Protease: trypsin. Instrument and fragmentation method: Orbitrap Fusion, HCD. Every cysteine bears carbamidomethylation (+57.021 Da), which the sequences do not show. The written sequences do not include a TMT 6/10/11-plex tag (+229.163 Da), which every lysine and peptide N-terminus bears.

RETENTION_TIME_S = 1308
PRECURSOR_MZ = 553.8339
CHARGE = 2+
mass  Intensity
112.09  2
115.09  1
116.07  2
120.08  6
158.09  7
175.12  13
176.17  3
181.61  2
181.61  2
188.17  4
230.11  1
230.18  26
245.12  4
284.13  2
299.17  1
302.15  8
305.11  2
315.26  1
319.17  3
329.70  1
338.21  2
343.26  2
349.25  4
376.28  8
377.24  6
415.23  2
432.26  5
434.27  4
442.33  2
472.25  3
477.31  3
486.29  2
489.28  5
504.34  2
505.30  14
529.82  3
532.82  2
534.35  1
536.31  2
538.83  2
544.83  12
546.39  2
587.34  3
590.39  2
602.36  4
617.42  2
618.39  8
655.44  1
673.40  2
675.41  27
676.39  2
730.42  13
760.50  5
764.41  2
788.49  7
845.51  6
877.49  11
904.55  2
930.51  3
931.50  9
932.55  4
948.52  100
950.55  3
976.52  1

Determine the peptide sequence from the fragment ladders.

The precursor, m/z 553.8339 with charge state 2+, has neutral mass 1105.653 Da.

The y ladder begins at 19.018 (water plus a proton) and is read from the C-terminus:
y1 175.12: +156.10 = R
y3 319.17: +144.05 = possibly G + S
y4 432.26: +113.09 = L/I
y5 489.28: +57.02 = G
y6 602.36: +113.08 = L/I
y7 673.40: +71.04 = A
y8 730.42: +57.02 = G
Gap between the last y ion and the whole peptide (MH+): 376.24 = F with the terminal +229.16

b ladder, starting at 1.007 for a proton, read from the N-terminus:
b1 377.24: +376.23 = F with the terminal +229.16
b2 434.27: +57.03 = G
b3 505.30: +71.03 = A
b4 618.39: +113.09 = L/I
b5 675.41: +57.02 = G
b6 788.49: +113.08 = L/I
b7 845.51: +57.02 = G
b8 932.55: +87.04 = S
Beyond the last b ion, up to the whole peptide (MH+, less water): 156.10 = R

So the match is FGAIGIGSR, and its mass works out to 1105.645 Da. The steps do not tell L from I, so the letters chosen there are not shown by the ladders.

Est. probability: 0.99
Labelled peaks: b5 675.41 | b3 505.30 | y8 730.42 | y1 175.12 | prec-H2O^2+ 544.83 | b4 618.39 | y3-NH3 302.15 | y1-NH3 158.09 | b6 788.49 | b7 845.51 | b1 377.24 | immonium F 120.08 | y5 489.28 | y4 432.26 | a6 760.50 | b8 932.55 | y6 602.36 | a1 349.25 | y2-NH3 245.12 | b2 434.27 | y3 319.17 | a3 477.31 | y5-NH3 472.25 | a4 590.39 | a8 904.55 | y4-NH3 415.23 | y7 673.40 | immonium R-NH3 112.09 | internal GAIG 299.17